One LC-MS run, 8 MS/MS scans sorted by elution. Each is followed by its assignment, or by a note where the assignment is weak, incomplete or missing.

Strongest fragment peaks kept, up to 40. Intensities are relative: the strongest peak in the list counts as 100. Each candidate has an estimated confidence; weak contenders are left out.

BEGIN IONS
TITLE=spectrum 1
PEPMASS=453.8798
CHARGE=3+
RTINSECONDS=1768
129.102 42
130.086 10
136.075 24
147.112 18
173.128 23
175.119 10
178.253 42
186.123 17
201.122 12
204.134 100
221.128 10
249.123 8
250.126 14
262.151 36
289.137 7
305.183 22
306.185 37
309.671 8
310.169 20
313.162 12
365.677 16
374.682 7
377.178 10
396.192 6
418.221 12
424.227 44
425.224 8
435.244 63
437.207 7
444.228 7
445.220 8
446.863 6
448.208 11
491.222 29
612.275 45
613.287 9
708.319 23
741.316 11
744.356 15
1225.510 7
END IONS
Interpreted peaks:
y1	175.119
y2	262.151
b2	313.162
y6-18^2	365.677
y6^2	374.682
y3	377.178
precursor-17^3	448.208
y4	491.222
b5	612.275
b6	741.316
Putative peptide: [+42.0106]-RNPSDEKNDSR
Reliability: likely
Could also be: none close

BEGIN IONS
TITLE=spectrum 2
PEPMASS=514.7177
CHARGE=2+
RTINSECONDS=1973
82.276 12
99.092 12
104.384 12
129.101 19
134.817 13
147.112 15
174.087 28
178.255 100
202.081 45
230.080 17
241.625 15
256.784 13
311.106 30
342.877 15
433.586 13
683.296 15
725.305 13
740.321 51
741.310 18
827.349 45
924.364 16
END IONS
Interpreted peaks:
y1-18	129.101
y1	147.112
a2	174.087
b2	202.081
y6	683.296
y7	740.321
y8	827.349
Putative peptide: NSSGN[+0.9840]GNSYK
Reliability: likely
Could also be: NSSGNGN[+0.9840]SYK, unlikely
The site of the modification is ambiguous.

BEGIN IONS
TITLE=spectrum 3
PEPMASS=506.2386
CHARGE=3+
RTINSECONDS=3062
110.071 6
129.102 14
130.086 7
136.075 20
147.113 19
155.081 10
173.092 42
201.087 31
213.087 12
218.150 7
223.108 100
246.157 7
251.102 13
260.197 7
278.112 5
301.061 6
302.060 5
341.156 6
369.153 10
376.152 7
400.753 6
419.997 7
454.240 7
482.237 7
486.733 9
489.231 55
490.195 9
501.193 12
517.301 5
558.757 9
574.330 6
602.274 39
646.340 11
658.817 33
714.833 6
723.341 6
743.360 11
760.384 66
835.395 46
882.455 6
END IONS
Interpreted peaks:
Imm-H	110.071
y1-18	129.102
y1-17	130.086
Imm-Y	136.075
y1	147.113
a2	173.092
b2	201.087
PD internal	213.087
y2	218.150
YN internal	278.112
SGSH internal	369.153
PDY internal	376.152
y8^2	486.733
PDYN internal	490.195
y10^2	558.757
y11^2	602.274
y12^2	658.817
y13^2	723.341
y7	835.395
Putative peptide: AELSGSHPDYNQAK
Reliability: confident
Could also be: none close
Error: -0.9 ppm

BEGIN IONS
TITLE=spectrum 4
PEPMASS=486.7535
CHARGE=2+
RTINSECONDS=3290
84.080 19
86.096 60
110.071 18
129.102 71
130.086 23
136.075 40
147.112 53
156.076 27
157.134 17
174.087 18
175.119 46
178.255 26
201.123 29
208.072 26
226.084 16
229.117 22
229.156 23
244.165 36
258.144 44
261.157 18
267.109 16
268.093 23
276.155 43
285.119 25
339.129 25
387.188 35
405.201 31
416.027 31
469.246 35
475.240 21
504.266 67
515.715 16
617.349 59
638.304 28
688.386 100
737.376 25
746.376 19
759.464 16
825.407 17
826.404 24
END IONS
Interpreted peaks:
Imm-K-17	84.080
Imm-L/I	86.096
y1-18	129.102
y1-17	130.086
y1	147.112
VE-28 internal	201.123
VE internal	229.117
y2-18	258.144
b2-18	267.109
b2-17	268.093
y2	276.155
b2	285.119
b3-17	339.129
y3-18	387.188
y3	405.201
b4	469.246
y4	504.266
y5	617.349
y6	688.386
b7	826.404
Putative peptide: [+42.0106]-NQAIVEEK
Reliability: likely
Could also be: none close

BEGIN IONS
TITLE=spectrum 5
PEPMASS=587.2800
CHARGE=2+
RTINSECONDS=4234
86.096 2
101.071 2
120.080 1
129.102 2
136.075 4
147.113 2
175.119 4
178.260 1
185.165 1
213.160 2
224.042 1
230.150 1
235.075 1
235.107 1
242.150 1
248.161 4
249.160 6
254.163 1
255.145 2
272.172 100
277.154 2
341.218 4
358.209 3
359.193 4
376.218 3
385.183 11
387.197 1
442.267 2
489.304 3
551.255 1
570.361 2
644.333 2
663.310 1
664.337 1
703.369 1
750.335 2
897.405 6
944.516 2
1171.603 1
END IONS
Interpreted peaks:
Imm-L/I	86.096
Imm-Q	101.071
Imm-F	120.080
Imm-Y	136.075
y1	175.119
a2	249.160
b2	277.154
y6	663.310
y7	750.335
y8	897.405
Putative peptide: YIFSSQN[+0.9840]GTR
Reliability: likely
Could also be: none close

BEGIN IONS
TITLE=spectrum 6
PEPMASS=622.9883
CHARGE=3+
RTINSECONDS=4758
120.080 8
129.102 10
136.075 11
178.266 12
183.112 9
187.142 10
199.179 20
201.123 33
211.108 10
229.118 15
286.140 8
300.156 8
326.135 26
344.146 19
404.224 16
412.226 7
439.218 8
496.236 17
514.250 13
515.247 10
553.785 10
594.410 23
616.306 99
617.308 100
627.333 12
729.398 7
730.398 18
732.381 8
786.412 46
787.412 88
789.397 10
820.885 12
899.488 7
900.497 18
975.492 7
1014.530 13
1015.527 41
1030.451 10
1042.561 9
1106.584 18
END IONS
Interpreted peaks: nothing assigned
Putative peptide: unknown

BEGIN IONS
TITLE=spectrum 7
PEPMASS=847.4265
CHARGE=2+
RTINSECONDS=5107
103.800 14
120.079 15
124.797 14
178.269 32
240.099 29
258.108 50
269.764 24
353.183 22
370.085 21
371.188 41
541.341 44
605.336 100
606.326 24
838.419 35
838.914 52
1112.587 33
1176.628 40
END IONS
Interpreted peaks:
Imm-F	120.079
b2-18	240.099
b2	258.108
b3-18	353.183
b3	371.188
y5	605.336
precursor-18^2	838.419
precursor-17^2	838.914
Putative peptide: QEIFTDQNLPLM[+15.9949]TK
Reliability: possible
Could also be: none close

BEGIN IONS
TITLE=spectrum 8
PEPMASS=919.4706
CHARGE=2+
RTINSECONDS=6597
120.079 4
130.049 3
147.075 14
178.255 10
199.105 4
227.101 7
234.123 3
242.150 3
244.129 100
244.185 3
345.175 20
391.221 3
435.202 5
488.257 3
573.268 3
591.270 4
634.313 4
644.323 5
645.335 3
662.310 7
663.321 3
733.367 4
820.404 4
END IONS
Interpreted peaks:
Imm-F	120.079
y1-17	130.049
y1	147.075
TP internal	199.105
y2-17	227.101
LQ internal	242.150
y2	244.129
y3	345.175
b6-18	573.268
b6	591.270
a7	634.313
b7	662.310
Putative peptide: GEFTGVAVASFLQSVTPQ
Reliability: probable
Could also be: none close
Error: +0.5 ppm

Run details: Proteins were digested with trypsin. MS/MS fragmentation: HCD.